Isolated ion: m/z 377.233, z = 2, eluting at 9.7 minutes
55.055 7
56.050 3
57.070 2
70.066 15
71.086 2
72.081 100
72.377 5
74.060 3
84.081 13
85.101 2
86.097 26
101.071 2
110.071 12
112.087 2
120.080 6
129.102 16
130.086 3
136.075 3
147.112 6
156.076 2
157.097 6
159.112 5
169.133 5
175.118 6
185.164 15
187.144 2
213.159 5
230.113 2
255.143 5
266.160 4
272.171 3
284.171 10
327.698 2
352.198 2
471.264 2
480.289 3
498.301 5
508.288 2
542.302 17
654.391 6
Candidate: VGVTLHK - 0.98
Mods: none
Formula: C34H60N10O9
Calculated monoisotopic mass: 752.4545 Da
Intensity explained: 64%
What each peak is:
55.055 7 unassigned
56.050 3 unassigned
57.070 2 unassigned
70.066 15 unassigned
71.086 2 unassigned
72.081 100 imm(V)
72.377 5 unassigned
74.060 3 imm(T)
84.081 13 imm(K-NH3)
85.101 2 unassigned
86.097 26 imm(L/I)
101.071 2 unassigned
110.071 12 imm(H)
112.087 2 unassigned
120.080 6 unassigned
129.102 16 a2+
130.086 3 y1-NH3+
136.075 3 unassigned
147.112 6 y1+
156.076 2 unassigned
157.097 6 b2+
159.112 5 unassigned
169.133 5 unassigned
175.118 6 unassigned
185.164 15 unassigned
187.144 2 unassigned
213.159 5 unassigned
230.113 2 unassigned
255.143 5 unassigned
266.160 4 y2-H2O+
272.171 3 unassigned
284.171 10 y2+
327.698 2 y6++
352.198 2 internal TLH
471.264 2 unassigned
480.289 3 y4-H2O+
498.301 5 y4+
508.288 2 unassigned
542.302 17 unassigned
654.391 6 y6+

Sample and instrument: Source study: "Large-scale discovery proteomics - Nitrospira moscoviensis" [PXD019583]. Material from Nitrospira moscoviensis was analysed. Deep discovery proteomics of the nitrite-oxidizing bacterium Nitrospira moscoviensis grown on nitrite in a membrane bioreactor, to confirm expression of a genome-scale metabolic model. A soluble/whole-cell protein digest was split into 8 high pH reversed-phase fractions, and a membrane protein fraction was digested with five protease schemes; each was injected in duplicate. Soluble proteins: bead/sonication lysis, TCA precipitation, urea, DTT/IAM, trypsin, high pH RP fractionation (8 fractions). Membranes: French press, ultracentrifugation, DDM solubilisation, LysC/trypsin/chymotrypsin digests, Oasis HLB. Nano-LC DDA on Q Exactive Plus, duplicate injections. Peptides were produced with trypsin as the protease.